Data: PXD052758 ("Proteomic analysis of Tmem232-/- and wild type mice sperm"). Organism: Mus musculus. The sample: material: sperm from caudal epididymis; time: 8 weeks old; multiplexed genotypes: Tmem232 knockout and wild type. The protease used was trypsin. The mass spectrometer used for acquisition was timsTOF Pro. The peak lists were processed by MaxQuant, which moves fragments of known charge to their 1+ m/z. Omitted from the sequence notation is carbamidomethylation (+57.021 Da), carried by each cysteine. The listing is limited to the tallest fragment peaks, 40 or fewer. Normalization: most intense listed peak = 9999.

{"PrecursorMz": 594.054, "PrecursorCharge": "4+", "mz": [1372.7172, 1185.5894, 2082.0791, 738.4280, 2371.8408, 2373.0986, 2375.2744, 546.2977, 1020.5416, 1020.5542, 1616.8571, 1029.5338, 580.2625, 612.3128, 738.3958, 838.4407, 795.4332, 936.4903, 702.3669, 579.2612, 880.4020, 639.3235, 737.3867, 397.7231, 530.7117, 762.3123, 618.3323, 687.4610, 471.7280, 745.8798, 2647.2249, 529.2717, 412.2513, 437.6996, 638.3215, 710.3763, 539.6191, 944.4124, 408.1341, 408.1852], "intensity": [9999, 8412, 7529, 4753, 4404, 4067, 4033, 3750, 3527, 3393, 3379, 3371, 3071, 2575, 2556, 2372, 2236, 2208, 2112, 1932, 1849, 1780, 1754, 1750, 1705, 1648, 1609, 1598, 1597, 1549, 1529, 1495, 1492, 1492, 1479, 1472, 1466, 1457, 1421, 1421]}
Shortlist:
1. YQMVVHKDPPDKPTVSQFTR 90%
Matched intensity: 21%
From protein: Arginyl-tRNA--protein transferase 1 (Ate1, Q9Z2A5)
Protein's organism: Mus musculus
Observed mass: 2372.187 Da
Order not fixed by the main ion series: Y1-Q2, M3-D8, P9-P13, S16-R20
Peaks accounted for: 638.3215 -> y5; 737.3867 -> y6; 838.4407 -> y7; 1372.7172 -> y12; 2082.0791 -> y18